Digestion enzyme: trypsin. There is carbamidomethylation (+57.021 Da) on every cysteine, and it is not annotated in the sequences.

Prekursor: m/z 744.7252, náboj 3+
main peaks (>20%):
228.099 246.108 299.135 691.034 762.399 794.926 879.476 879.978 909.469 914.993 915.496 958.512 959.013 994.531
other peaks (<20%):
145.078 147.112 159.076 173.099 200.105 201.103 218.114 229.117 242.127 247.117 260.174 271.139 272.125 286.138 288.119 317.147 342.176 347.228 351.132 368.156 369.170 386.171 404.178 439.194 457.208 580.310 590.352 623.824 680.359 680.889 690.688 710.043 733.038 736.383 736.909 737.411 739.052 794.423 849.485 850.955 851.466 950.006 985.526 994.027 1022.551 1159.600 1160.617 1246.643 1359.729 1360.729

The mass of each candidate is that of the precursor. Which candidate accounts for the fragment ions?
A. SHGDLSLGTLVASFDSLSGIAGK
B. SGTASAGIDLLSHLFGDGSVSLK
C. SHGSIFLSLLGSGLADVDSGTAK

B

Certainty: near certain
Peak assignments: 147.11 = y1; 159.08 = internal-GT; 218.11 = a3; 228.10 = b3-H2O; 229.12 = internal-ID; 246.11 = b3; 286.14 = internal-GID; 299.14 = b4-H2O; 317.15 = b4; 347.23 = y3; 386.17 = b5-H2O; 404.18 = b5; 457.21 = b6-H2O; 580.31 = y11^2; 590.35 = y6; 623.82 = y12^2; 680.36 = y13^2; 736.91 = y14^2; 739.05 = precursor-NH3^3; 762.40 = y8; 794.42 = y15^2; 794.93 = y15^2 iso1; 850.96 = y16^2; 879.48 = y17^2; 909.47 = y9; 914.99 = y18^2; 950.01 = y19-NH3^2; 958.51 = y19^2; 959.01 = y19^2 iso1; 985.53 = y20-NH3^2; 994.03 = y20^2; 1022.55 = y10; 1159.60 = y11; 1246.64 = y12; 1359.73 = y13; 1360.73 = y13 iso1